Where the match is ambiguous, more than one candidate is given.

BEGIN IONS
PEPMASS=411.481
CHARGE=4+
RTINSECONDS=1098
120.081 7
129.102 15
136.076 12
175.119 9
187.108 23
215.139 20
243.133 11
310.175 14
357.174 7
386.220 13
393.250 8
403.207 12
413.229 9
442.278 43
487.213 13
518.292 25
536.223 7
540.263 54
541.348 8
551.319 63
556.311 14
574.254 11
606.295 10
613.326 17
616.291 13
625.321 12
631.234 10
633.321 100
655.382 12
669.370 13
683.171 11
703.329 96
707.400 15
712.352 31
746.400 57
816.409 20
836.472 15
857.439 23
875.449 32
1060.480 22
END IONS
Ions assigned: {"y5": 518.292, "y6": 633.321, "y7": 746.400, "y8": 875.449, "b5": 556.311, "b6": 655.382, "y1-H2O": 129.102, "y6-NH3": 616.291, "y8-H2O": 857.439}
ID: AKLDQVIELN(deam)GGKEK (highly likely, 90%)
Chemical formula: C71H123N19O25; Explained intensity: 32%; Cleavages seen: 6 of 14; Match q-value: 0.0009; Neutral mass: 1641.895 Da; Order taken from the database: A1-Q5, G11-K15

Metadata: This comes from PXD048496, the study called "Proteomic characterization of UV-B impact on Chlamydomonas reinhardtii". This one is from Chlamydomonas reinhardtii. Sample details: material: cells, membrane-enriched pellet; treatment: UV-B; time: 16 h; medium: High Salt Medium. Proteins were digested with trypsin. What were the spectra measured on? Q Exactive HF.